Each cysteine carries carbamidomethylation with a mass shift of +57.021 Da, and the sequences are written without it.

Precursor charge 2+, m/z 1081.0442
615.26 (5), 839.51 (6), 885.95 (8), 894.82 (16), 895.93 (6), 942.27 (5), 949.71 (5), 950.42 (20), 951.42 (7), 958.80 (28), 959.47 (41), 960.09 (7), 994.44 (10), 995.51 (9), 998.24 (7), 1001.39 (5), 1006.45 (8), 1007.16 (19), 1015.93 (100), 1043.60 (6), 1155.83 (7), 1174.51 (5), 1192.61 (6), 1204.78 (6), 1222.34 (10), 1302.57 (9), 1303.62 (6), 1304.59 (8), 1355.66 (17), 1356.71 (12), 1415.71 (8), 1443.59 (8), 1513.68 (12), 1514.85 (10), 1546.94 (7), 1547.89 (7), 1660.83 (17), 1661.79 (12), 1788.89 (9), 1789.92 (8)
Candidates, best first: {"DGESIIIEHPTYSAFQQII": "99%"}
Elemental formula: C98H149N23O32; Calculated mass: 2160.0739 Da; Matched intensity: 57%; Bond coverage: 9 of 18; Source protein: Eukaryotic translation initiation factor 3 subunit E (int6, O94513); Protein positions: 454-472; Order not shown by the fragments: D1-I6, I7-E8, P10-T11, S13-A14, Q17-I18
Labelled peaks:
1304.59	y11
1546.94	y13
615.26	b6
994.44	b9
1192.61	b11
1355.66	b12
1513.68	b14
1660.83	b15
1788.89	b16
894.82	b16²⁺
1015.93	b18²⁺
1415.71	y12-H2O
839.51	b8-H2O
1174.51	b11-H2O
885.95	b16-H2O²⁺
1356.71	b12 isotope
1514.85	b14 isotope
1547.89	y13 isotope
1661.79	b15 isotope
1789.92	b16 isotope

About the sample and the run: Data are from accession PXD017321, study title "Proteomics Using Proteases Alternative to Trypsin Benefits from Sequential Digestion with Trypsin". Sample from Schizosaccharomyces pombe OY26. Sample conditions: strain: oy26; material: whole cell lysate; extract: in-gel digest with AspN. The proteins had been digested by Asp-N. Peptides were fragmented with CID and the spectra were recorded on LTQ Orbitrap Elite. Fragment m/z values are accurate only to about 0.5.